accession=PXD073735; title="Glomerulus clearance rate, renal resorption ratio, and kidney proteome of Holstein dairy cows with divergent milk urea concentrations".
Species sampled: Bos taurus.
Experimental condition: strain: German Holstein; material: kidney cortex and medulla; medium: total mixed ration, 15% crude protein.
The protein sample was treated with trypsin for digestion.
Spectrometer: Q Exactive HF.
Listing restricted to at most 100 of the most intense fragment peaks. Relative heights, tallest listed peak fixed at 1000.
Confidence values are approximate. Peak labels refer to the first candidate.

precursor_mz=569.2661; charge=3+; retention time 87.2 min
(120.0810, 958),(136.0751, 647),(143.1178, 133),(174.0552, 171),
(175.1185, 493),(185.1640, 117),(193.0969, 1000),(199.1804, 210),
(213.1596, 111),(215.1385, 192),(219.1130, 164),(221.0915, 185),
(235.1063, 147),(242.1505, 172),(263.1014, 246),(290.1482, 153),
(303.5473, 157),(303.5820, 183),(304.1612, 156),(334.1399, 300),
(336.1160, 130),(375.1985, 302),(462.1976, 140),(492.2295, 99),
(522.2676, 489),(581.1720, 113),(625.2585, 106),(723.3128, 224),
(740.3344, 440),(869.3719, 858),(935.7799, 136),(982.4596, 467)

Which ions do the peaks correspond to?
120.0810 -> immonium F | 136.0751 -> immonium Y | 175.1185 -> y1 | 185.1640 -> internal VL-CO | 193.0969 -> a2 | 213.1596 -> internal VL | 219.1130 -> internal FA | 221.0915 -> b2 | 235.1063 -> internal DF-CO | 242.1505 -> internal AAV | 263.1014 -> internal DF | 290.1482 -> internal FAA | 304.1612 -> y2 | 334.1399 -> internal DFA | 336.1160 -> b3 | 375.1985 -> y3 | 522.2676 -> y4 | 625.2585 -> b6 | 723.3128 -> y5-NH3 | 740.3344 -> y5 | 869.3719 -> y6 | 982.4596 -> y7

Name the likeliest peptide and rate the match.
GYDFAAVLEW(+31.99)FAER
Confidence: fairly confident